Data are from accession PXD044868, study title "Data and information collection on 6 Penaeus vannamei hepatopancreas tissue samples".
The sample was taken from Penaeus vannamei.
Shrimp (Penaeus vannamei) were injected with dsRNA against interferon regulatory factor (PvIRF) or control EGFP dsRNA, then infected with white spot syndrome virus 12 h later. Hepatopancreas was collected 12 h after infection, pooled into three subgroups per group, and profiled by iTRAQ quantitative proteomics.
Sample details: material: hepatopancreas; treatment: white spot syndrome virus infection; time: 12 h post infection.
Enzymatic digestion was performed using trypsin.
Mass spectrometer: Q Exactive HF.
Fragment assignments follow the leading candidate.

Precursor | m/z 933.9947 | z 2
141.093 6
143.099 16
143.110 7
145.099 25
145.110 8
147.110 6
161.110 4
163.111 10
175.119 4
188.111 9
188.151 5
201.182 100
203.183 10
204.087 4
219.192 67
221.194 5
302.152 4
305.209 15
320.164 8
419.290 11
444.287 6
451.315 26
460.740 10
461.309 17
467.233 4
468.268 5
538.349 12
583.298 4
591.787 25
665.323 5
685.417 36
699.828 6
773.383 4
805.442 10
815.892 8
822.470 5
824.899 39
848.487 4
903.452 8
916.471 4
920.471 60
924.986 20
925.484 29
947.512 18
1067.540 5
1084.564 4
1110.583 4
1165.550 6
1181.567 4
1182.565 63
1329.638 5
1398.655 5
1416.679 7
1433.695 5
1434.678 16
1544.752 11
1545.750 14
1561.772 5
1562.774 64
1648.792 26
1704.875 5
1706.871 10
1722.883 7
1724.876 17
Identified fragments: 1182.57: b8 | 920.47: b6 | 685.42: y3 | 925.48: p-NH3(2+) | 451.32: y1 | 591.79: b8(2+) | 924.99: p-H2O(2+) | 947.51: y5 | 461.31: b1 | 538.35: y2 | 805.44: b5 | 460.74: b6(2+) | 903.45: b6-NH3 | 699.83: b10-H2O(2+) | 1165.55: b8-NH3 | 1329.64: b9 | 665.32: b9(2+) | 1398.66: b10-H2O | 1067.54: b7
Suggested sequence: (+304.21)-RGTGEDFDFSK(+304.21), 0.99
Modified residues: an iTRAQ 8-plex tag on the N-terminus and an iTRAQ 8-plex tag on K11; Chemical formula: C68[13C]14H127N21[15N]2O26; Calculated mass: 1865.9733 Da; Error: +0.8 ppm; Share of listed intensity explained: 38%; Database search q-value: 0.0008; Source protein: Rab GDP dissociation inhibitor (C7M84_002614, A0A3R7N6N6); Protein's organism: Penaeus vannamei; Residues the ladder does not order: G2-E5